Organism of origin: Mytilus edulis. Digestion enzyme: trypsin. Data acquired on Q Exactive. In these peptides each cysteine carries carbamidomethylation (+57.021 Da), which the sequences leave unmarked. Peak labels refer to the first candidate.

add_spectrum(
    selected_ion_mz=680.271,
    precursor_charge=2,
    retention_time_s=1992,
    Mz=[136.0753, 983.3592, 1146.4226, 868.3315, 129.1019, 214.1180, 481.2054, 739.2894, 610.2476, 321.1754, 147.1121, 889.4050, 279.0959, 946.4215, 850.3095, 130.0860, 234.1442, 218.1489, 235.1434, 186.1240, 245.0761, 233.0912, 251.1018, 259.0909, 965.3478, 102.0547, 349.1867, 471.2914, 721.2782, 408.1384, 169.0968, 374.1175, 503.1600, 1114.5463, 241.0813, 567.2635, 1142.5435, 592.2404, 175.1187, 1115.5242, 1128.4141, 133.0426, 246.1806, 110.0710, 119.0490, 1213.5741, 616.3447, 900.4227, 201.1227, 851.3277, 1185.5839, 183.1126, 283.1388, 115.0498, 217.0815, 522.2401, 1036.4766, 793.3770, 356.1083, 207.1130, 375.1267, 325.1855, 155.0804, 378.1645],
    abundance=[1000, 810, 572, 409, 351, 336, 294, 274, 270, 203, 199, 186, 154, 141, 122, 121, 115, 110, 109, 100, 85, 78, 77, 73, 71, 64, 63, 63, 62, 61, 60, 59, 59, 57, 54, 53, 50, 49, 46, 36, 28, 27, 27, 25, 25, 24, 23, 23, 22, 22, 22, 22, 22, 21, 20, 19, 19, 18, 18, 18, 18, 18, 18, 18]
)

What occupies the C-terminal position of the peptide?
It is lysine (K).

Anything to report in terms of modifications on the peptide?
No reportable modification.

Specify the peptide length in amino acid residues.
Length: 12 residues.

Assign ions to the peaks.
{"147.1121": "y1 +K", "234.1442": "y2 +S", "321.1754": "y3 +S", "481.2054": "y4 +C", "610.2476": "y5 +E", "739.2894": "y6 +E", "868.3315": "y7 +E", "983.3592": "y8 +D", "1146.4226": "y9 +Y", "115.0498": "b2 +GG", "214.1180": "b3 +V", "129.1019": "y1-H2O", "130.0860": "y1-NH3", "592.2404": "y5-H2O", "721.2782": "y6-H2O", "965.3478": "y8-H2O", "1128.4141": "y9-H2O", "186.1240": "a3", "217.0815": "internal DE-CO", "241.0813": "internal EE-H2O", "245.0761": "internal DE", "251.1018": "internal YD-CO", "259.0909": "internal EE", "279.0959": "internal YD", "356.1083": "internal DEE-H2O", "374.1175": "internal DEE", "378.1645": "internal VYD", "408.1384": "internal YDE", "503.1600": "internal DEEE", "102.0547": "immonium E", "133.0426": "immonium C(cam)", "136.0753": "immonium Y"}

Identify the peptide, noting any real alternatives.
GGVYDEEECSSK - confident

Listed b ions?
b2 and b3.

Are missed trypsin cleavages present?
No.

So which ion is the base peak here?
The signal at m/z 136.0753 corresponds to immonium Y, namely the immonium ion of tyrosine.

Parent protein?
CTSL (MEDL_26167, A0A8S3RUK0), residues 222 to 233 (other genes whose proteins hold it: 1).